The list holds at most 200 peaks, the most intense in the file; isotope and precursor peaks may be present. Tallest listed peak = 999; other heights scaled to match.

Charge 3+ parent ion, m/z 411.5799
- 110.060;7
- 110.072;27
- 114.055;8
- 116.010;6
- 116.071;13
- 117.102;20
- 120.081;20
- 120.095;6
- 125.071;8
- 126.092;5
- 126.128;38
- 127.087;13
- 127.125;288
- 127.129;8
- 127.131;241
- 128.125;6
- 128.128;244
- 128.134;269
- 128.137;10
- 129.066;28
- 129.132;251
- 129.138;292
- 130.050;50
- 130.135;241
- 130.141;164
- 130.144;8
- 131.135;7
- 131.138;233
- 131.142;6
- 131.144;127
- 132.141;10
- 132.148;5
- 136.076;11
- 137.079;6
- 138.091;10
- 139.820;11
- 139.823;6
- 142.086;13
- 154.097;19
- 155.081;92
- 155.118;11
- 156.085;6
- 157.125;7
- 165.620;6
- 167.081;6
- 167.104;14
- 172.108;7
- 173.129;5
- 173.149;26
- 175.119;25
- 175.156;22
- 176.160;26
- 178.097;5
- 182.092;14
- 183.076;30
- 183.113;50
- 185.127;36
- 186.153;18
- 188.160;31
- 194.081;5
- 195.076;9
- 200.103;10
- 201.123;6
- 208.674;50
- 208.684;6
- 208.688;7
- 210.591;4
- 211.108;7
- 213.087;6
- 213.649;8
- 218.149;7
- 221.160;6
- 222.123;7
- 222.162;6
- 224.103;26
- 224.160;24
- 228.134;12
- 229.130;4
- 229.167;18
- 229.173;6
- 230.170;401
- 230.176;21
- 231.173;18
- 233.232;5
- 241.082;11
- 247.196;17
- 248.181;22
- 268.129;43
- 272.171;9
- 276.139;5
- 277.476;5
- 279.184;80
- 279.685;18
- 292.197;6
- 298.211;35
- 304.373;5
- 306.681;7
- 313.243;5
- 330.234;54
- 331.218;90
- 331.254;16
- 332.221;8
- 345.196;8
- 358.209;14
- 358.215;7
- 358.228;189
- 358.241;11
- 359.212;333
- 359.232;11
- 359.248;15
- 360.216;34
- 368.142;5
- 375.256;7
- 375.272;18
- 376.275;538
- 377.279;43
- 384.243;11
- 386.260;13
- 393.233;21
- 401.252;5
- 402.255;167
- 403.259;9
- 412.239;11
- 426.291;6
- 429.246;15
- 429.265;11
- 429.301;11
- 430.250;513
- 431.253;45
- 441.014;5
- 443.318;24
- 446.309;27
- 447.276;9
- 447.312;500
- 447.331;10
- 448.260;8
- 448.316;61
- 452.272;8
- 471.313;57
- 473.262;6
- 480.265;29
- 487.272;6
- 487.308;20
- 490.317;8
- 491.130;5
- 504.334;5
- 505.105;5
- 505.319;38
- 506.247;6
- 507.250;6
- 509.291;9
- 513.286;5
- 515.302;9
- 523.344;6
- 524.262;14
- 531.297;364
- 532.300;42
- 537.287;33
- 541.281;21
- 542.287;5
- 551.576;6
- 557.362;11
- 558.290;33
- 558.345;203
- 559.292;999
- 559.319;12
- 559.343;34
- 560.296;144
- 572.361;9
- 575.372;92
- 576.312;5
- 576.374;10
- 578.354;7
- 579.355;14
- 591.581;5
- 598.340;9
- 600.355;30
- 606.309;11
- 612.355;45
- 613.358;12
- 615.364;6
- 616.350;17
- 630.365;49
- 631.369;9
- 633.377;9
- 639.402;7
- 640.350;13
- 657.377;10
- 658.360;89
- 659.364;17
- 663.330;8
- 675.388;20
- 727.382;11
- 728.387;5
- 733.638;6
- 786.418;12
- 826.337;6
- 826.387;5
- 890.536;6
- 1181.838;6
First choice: [TMT6plex]-EAEVQAK[TMT6plex] - very strong, 98%
PTMs: a TMT 6/10/11-plex tag on the N-terminus and a TMT 6/10/11-plex tag on K7 | Elemental formula: C48[13C]8H95N11[15N]2O17 | Monoisotopic mass: 1231.7178 Da | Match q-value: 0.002 | Protein: Adapter SH3BGRL (SH3BGRL, O75368) | Location: 105-111 | Species: Homo sapiens | Order not fixed by the main ion series: none
Marked peaks: y1 376.28; y2 447.31; y2^2+ 224.16; y3 575.37; b1 359.21; b2 430.25; b3 559.29; b4 658.36; b5 786.42; y1-17 359.25; y2-18 429.30; y3-18 557.36; y3-17 558.35; y6-17^2+ 429.25; b3-18 541.28; b4-18 640.35; a1 331.22; a2 402.26; a3 531.30; a4 630.37; internal QA-28 172.11; internal QA 200.10; internal VQ 228.13; cleaved tag 230.17; reporter 126.13; reporter 127.13; reporter 127.13; reporter 127.13; reporter 128.13; reporter 128.13; reporter 128.13; reporter 128.14; reporter 129.13; reporter 129.14; reporter 130.14; reporter 130.14; reporter 130.14; reporter 131.14; reporter 131.14; reporter 131.14; reporter 131.14; reporter 13C 132.14; reporter 13C 132.15; cleaved tag 13C 231.17; a1 13C 332.22; b1 13C 360.22; y1 13C 377.28; a2 13C 403.26; b2 13C 431.25; y2 13C 448.32; a3 13C 532.30; b3-18 13C 542.29; y3-17 13C 559.34; b3 13C 560.30; y3 13C 576.37; a4 13C 631.37; b4 13C 659.36

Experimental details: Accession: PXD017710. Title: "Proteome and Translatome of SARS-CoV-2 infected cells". Organism: Homo sapiens. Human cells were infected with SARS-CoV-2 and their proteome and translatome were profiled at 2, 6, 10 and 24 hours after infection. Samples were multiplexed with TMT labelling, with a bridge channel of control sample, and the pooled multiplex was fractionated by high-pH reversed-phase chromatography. Sample details: run type: fraction series; material: cells; fraction: 2. Digestion of the proteins employed trypsin. Tandem mass spectra were obtained on Q Exactive HF by means of HCD fragmentation.